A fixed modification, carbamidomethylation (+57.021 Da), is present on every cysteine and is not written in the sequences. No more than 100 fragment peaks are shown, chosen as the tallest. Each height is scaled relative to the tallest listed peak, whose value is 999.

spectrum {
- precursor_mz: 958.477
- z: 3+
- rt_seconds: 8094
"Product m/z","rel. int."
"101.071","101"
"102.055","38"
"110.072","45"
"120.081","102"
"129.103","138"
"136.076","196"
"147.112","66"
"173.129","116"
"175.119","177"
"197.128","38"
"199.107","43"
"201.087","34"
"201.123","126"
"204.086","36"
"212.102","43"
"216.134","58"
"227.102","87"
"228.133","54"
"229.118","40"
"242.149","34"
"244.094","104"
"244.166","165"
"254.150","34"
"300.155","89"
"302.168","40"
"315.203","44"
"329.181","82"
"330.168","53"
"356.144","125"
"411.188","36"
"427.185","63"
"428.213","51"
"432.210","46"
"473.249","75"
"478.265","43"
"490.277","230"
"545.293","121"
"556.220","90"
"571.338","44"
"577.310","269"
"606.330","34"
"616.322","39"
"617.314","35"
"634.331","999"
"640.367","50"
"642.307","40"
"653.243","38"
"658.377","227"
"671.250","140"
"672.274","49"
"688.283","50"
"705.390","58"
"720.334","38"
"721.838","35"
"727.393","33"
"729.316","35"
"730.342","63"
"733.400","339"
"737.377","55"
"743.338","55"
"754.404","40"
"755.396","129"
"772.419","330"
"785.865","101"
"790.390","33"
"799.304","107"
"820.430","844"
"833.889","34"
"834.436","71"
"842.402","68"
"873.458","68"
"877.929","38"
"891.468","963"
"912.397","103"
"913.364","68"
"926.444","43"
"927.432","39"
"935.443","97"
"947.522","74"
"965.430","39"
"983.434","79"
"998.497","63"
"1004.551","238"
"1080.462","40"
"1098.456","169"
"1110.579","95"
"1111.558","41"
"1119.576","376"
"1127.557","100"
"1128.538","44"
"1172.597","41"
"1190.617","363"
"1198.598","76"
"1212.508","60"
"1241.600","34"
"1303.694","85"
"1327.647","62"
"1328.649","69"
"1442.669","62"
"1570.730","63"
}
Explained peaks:
mz,ion
175.12,y(1)+
490.28,y(4)+
577.31,y(5)+
634.33,y(6)+
733.40,y(7)+
820.43,y(8)+
891.47,y(9)+
1004.55,y(10)+
1119.58,y(11)+
1190.62,y(12)+
1303.69,y(13)+
216.13,b(2)+
432.21,b(4)+
545.29,b(5)+
658.38,b(6)+
772.42,b(7)+
1127.56,b(10)+
1198.60,b(11)+
1327.65,b(12)+
1442.67,b(13)+
721.84,b(13)++
1570.73,b(14)+
785.87,b(14)++
842.40,b(15)++
877.93,b(16)++
935.44,b(17)++
473.25,y(4)-NH3+
616.32,y(6)-H2O+
873.46,y(9)-H2O+
1172.60,y(12)-H2O+
199.11,b(2)-NH3+
300.16,b(3)-NH3+
640.37,b(6)-H2O+
754.40,b(7)-H2O+
755.40,b(7)-NH3+
833.89,b(15)-NH3++
926.44,b(17)-H2O++
201.09,int. EA
212.10,int. NP
227.10,int. PE
228.13,int. LN
229.12,int. DL
242.15,int. QL
244.09,int. DQ
330.17,int. TDL
356.14,int. PEE
427.19,int. PEEA
428.21,int. DQLA
671.25,int. PEEAED
101.07,imm Q
102.06,imm E
120.08,imm F
Likeliest peptide: SKTDLLNPEEAEDQLADIASVGSPFAR (0.99)
Mods: none
Chemical formula: C123H197N33O46
Calculated monoisotopic mass: 2872.4090 Da
Backbone bonds with an ion: 20 of 26
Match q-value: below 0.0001
Taxon: Mus musculus
Neutral mass: 2872.409 Da
Residues whose order the peaks leave open: S1-K2, T3-D4, P8-E10, P24-A26
Probably mixed in: SIQYTDAGEYICTASNTIGQDSQSMYLEVQYAPK, charge 4, m/z 958.69; its peaks: y(1)+ 147.11, b(2)+ 201.12, y(2)+ 244.17, y(3)+ 315.20, b(3)+ 329.18, y(4)+ 478.27, y(6)+ 705.39, y(7)+ 834.44, y(8)+ 947.52, y(9)+ 1110.58, y(11)+ 1328.65

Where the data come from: The sample is from Mus musculus. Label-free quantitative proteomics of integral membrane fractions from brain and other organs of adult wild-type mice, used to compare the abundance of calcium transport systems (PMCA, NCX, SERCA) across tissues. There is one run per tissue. Sample details: genotype: wild type; material: forebrain; extract: integral membrane fraction (carbonate-extracted); time: adult. The digesting enzyme was trypsin.